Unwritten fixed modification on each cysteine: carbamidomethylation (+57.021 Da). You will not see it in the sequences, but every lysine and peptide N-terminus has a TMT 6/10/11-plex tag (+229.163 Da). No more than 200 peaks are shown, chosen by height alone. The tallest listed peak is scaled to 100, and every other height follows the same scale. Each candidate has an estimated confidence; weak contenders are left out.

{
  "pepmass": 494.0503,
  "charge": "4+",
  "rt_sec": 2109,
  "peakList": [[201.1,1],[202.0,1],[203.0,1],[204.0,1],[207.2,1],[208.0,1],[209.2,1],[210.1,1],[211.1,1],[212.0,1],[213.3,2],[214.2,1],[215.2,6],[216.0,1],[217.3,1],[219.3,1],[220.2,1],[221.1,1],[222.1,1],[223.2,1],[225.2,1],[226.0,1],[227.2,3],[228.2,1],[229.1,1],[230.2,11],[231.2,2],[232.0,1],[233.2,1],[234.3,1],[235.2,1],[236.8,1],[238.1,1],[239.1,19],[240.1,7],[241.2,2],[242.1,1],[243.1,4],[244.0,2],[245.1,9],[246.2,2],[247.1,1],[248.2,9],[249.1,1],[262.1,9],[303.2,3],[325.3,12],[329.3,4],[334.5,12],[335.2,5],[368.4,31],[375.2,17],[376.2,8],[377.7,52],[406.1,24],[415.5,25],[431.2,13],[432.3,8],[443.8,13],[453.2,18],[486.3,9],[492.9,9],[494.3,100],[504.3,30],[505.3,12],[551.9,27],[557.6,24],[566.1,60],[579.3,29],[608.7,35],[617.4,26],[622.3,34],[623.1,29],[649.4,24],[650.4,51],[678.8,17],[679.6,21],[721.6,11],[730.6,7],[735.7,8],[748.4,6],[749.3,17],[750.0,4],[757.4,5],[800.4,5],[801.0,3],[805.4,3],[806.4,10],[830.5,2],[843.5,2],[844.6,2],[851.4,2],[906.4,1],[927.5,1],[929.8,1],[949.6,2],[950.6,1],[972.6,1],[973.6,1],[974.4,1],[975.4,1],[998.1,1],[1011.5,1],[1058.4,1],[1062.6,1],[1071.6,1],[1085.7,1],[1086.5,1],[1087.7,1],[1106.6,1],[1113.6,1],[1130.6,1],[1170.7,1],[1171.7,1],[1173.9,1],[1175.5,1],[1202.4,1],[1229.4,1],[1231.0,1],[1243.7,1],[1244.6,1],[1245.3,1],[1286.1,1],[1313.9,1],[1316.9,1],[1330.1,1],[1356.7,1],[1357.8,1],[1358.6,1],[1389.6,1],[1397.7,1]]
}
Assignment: KREEELLLEISR
Confidence in the match: 99%
Elemental formula: C81[13C]8H155N21[15N]2O26
Theoretical neutral mass: 1972.1723 Da
Error: -0.1 ppm
Cleavages seen: 6 of 11
Taxon: Mus musculus
Order taken from the database: K1-E5, S11-R12
Ions assigned: 566.1: b5^2+, 622.3: b6^2+, 504.3: y4, 617.4: y5, 415.5: b6^3+, 453.2: b7^3+, 678.8: b7^2+, 375.2: y3, 505.3: y4 13C, 486.3: y4-H2O, 245.1: y2-NH3, 262.1: y2, 735.7: b8^2+, 730.6: y6, 800.4: b9^2+, 843.5: y7

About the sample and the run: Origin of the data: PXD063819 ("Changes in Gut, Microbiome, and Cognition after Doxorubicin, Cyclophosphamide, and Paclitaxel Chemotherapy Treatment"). Species sampled: Mus musculus. Digest: trypsin. The spectra were recorded on Orbitrap Eclipse. Fragment masses are of low resolution, good to about 0.5 m/z.